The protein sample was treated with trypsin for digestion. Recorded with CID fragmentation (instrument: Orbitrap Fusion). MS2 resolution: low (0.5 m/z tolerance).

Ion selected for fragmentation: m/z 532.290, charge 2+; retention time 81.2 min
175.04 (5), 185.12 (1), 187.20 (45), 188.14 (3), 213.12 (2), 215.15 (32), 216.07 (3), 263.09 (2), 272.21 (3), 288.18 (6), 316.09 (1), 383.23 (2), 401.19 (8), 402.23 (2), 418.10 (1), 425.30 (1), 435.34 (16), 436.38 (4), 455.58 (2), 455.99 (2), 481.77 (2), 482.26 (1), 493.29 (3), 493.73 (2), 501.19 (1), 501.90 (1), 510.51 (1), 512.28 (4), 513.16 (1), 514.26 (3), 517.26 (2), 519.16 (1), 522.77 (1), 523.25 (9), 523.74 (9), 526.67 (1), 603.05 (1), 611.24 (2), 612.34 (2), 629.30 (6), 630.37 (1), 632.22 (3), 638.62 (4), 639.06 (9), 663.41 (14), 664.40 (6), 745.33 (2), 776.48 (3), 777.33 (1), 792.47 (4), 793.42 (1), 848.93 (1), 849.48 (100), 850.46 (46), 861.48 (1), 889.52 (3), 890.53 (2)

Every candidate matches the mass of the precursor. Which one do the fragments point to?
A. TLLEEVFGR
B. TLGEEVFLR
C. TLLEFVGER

B. Number of matched b and y ions: 6 for A, 14 for B and 6 for C.

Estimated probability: 99%
Fragment annotation:
175.04 y(1) +R
288.18 y(2) +L
435.34 y(3) +F
663.41 y(5) +EV
792.47 y(6) +E
849.48 y(7) +G
215.15 b(2) +TL
272.21 b(3) +G
401.19 b(4) +E
629.30 b(6) +EV
776.48 b(7) +F
889.52 b(8) +L
517.26 y(4)-NH3
512.28 b(5)-H2O
611.24 b(6)-H2O
187.20 a(2)
523.25 prec-H2O^2
402.23 b(4) isotope
436.38 y(3) isotope
513.16 b(5)-H2O isotope
630.37 b(6) isotope
664.40 y(5) isotope
777.33 b(7) isotope
793.42 y(6) isotope
850.46 y(7) isotope
890.53 b(8) isotope